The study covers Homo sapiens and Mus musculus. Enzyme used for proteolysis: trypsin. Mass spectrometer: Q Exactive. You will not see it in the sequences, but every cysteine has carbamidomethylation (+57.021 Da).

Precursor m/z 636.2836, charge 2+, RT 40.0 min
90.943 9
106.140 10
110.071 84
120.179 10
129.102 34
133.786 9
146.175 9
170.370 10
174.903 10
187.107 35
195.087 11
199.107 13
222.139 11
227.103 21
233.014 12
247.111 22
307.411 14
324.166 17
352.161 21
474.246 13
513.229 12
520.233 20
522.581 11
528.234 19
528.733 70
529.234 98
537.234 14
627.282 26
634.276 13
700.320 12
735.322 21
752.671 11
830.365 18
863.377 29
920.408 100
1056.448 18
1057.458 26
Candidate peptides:
* VSSSCLTM[Oxidation]ENK [good, 90%]
Theoretical neutral mass: 1270.5533 Da; Error: -0.5 ppm; Backbone bonds with an ion: 3 of 10; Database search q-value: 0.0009; Source protein: Microtubule-actin cross-linking factor 1, isoforms 1/2/3/4 (Macf1, Q9QXZ0); Protein positions: 5071-5081; Species: Mus musculus; Order not fixed by the main ion series: V1-S2, S3-L6, M8-K11
What each peak is: b2 = 187.107 | y1-H2O = 129.102 | parent-H2O^2+ = 627.282 | b7 = 735.322 | y4 = 537.234 | b6 = 634.276